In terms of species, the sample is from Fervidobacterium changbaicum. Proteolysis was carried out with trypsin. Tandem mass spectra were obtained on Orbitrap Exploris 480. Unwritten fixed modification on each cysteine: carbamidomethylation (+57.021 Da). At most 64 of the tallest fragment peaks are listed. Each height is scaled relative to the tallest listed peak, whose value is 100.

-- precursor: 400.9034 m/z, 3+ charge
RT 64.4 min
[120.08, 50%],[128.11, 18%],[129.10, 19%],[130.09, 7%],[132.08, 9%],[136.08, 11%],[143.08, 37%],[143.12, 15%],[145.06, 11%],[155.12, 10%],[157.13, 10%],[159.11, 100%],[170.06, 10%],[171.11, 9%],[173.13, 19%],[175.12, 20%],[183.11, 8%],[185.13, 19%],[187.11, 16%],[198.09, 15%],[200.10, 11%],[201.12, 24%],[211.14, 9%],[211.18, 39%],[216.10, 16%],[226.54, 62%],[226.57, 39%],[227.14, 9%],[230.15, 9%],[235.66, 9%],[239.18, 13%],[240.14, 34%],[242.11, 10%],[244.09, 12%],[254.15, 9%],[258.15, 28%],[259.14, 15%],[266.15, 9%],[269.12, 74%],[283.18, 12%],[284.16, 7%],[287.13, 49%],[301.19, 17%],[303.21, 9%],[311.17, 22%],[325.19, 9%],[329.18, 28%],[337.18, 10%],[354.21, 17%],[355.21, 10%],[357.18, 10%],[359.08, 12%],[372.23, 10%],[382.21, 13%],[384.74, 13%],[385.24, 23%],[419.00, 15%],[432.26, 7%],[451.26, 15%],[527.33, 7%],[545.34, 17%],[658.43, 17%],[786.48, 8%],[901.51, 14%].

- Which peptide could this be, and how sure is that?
  SVLDQLIEKR
Est. probability: 99%
Not ruled out: none

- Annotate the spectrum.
  * 175.12 = y1
* 303.21 = y2
* 432.26 = y3
* 545.34 = y4
* 658.43 = y5
* 786.48 = y6
* 901.51 = y7
* 451.26 = y7^2
* 187.11 = b2
* 527.33 = y4-H2O
* 384.74 = y6-H2O^2
* 385.24 = y6-NH3^2
* 159.11 = a2
* 357.18 = internal LDQ

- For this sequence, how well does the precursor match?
  The error is +0.8 ppm, given a calculated m/z of 400.9031.

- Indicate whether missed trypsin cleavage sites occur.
  1 (after K9).

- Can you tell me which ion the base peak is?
  m/z 159.11 is a2: the first 2 residues (SV), charge 1+, minus CO.